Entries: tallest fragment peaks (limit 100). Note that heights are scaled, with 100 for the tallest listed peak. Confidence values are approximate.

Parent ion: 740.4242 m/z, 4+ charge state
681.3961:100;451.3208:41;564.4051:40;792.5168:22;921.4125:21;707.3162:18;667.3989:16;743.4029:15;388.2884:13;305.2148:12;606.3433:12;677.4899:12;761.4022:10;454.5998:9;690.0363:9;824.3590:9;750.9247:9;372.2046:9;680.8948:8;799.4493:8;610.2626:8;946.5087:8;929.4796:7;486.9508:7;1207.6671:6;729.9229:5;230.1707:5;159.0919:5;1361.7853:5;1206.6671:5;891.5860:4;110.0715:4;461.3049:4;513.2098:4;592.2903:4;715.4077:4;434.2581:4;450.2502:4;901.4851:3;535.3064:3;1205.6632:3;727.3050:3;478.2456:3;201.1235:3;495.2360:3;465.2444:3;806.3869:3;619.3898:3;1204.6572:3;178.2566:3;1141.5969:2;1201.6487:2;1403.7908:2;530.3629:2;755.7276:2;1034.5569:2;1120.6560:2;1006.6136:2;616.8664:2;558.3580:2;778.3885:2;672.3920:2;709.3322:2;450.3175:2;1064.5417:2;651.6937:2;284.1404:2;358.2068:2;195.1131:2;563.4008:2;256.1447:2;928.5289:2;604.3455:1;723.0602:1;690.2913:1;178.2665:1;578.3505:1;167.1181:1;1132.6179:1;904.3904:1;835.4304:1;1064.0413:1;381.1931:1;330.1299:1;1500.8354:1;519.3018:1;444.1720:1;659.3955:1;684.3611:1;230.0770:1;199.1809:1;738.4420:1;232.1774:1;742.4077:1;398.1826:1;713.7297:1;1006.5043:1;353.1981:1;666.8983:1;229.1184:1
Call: (+304.21)-ETAHWK(+304.21)PPPWNDVDILK(+304.21) [99%]
Mods: a TMTpro tag on the N-terminus, a TMTpro tag on K6 and a TMTpro tag on K17; Calculated mass: 2957.6585 Da; Mass error: +3.1 ppm; Share of listed intensity explained: 75%; Bonds covered: 15 of 16; Taxon: Mus musculus
Matched peaks: 451.3208 y1, 564.4051 y2, 677.4899 y3, 792.5168 y4, 891.5860 y5, 1006.6136 y6, 1120.6560 y7, 1403.7908 y9, 1500.8354 y10, 750.9247 y10^2, 799.4493 y11^2, 434.2581 b1, 535.3064 b2, 606.3433 b3, 743.4029 b4, 372.2046 b4^2, 929.4796 b5, 465.2444 b5^2, 1361.7853 b6, 681.3961 b6^2, 454.5998 b6^3, 729.9229 b7^2, 486.9508 b7^3, 519.3018 b8^3, 651.6937 b11^3, 1034.5569 b12^2, 690.0363 b12^3, 723.0602 b13^3, 1141.5969 b14^2, 761.4022 b14^3, 742.4077 y10-NH3^2, 672.3920 b6-H2O^2, 578.3505 a3, 715.4077 a4, 901.4851 a5, 167.1181 internal PP-CO, 195.1131 internal PP, 201.1235 internal DI-CO, 229.1184 internal DI, 230.0770 internal ND, 256.1447 internal PW-CO, 284.1404 internal PW, 330.1299 internal DVD, 381.1931 internal PPW, 398.1826 internal PWN, 444.1720 internal NDVD, 478.2456 internal PPPW, 495.2360 internal PPWN, 513.2098 internal PWND, 530.3629 internal K(+304.21)P, 592.2903 internal PPPWN, 610.2626 internal PPWND, 619.3898 internal WK(+304.21), 707.3162 internal PPPWND, 709.3322 internal PPWNDV, 727.3050 internal PWNDVD, 110.0715 immonium H, 159.0919 immonium W, 305.2148 tag ion

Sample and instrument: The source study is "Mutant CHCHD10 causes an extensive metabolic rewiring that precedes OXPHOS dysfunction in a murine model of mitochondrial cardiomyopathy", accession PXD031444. organism=Mus musculus. Recorded for this sample: material: heart. The sample was digested using trypsin. Acquisition: HCD on Orbitrap Fusion Lumos.